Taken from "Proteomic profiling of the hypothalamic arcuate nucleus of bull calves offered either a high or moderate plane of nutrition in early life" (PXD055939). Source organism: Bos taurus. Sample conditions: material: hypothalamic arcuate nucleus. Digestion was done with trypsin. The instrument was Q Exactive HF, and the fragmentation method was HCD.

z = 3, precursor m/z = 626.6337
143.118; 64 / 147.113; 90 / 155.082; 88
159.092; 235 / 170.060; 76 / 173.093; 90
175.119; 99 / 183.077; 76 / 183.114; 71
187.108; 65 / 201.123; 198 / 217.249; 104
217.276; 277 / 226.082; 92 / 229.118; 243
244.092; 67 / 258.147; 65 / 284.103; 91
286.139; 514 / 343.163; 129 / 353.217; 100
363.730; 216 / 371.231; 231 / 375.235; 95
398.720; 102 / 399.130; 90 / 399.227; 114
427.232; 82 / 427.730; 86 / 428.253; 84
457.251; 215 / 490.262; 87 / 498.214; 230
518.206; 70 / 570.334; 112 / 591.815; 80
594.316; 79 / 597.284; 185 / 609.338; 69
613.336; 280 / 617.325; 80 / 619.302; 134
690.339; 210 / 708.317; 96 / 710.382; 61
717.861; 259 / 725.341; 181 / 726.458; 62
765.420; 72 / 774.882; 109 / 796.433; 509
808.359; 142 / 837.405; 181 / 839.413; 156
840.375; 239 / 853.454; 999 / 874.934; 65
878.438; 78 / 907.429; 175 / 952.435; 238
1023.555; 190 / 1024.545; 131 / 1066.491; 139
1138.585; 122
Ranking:
1. EAENPREVLDQVC[+57.0215]YR (99%)
Modified residues: carbamidomethylation on C13; Molecular formula: C78H124N24O28S; Precursor error: +2.9 ppm; Explained intensity: 23%; Bond coverage: 9 of 14; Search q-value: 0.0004; Source protein: Splicing factor 3A subunit 1 (SF3A1, A2VDN6); Protein positions: 232-246; Organism: Bos taurus; Measured neutral mass: 1876.879 Da; Stretches of unproven order: P5-L9, C13-Y14
Fragment matches:
ion	m/z
y11 2+	717.861
y6	840.375
y3	498.214
y4	597.284
y5	725.341
b8-H2O	907.429
y13 2+	839.413
b7-H2O	808.359
DQV internal	343.163
y12 2+	774.882
y1	175.119
y5-NH3	708.317
a2	173.093
b2-H2O	183.077
y14 2+	874.934
PREVLD internal	710.382
Another precursor seems to contribute: IDGLGPELGAGPR (2+), giving b2 229.118, b3 286.139, b4 399.227, y5 457.251, y6 570.334, y8 796.433, y9 853.454, y11 1023.555, y12 1138.585